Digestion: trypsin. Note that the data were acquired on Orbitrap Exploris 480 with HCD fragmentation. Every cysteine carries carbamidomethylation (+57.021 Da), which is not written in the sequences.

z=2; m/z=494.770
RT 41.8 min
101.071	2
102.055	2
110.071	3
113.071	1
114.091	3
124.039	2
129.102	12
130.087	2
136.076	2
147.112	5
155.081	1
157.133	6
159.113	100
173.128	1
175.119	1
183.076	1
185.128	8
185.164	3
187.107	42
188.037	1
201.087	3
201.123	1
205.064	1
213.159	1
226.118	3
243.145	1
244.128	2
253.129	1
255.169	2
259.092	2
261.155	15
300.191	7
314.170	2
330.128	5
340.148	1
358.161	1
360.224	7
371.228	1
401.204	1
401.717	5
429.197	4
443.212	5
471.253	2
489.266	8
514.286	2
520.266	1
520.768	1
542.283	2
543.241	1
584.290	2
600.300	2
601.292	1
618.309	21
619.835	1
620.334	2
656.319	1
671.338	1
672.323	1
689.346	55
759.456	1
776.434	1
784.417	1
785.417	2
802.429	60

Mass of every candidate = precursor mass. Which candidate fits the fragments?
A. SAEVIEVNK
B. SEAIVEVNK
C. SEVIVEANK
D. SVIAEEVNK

D fits best.

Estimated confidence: very high
What each peak is: 147.112 is y1, 261.155 is y2, 360.224 is y3, 489.266 is y4, 618.309 is y5, 689.346 is y6, 802.429 is y7, 401.717 is y7++, 187.107 is b2, 300.191 is b3, 371.228 is b4, 129.102 is y1-H2O, 130.087 is y1-NH3, 243.145 is y2-H2O, 244.128 is y2-NH3, 471.253 is y4-H2O, 600.300 is y5-H2O, 671.338 is y6-H2O, 672.323 is y6-NH3, 784.417 is y7-H2O, 159.113 is a2, 157.133 is internal IA-CO, 183.076 is internal AE-H2O, 185.128 is internal IA, 185.164 is internal VI-CO, 201.087 is internal AE, 213.159 is internal VI, 259.092 is internal EE, 314.170 is internal IAE, 330.128 is internal AEE, 340.148 is internal EEV-H2O, 358.161 is internal EEV, 429.197 is internal AEEV, 443.212 is internal IAEE, 102.055 is E immonium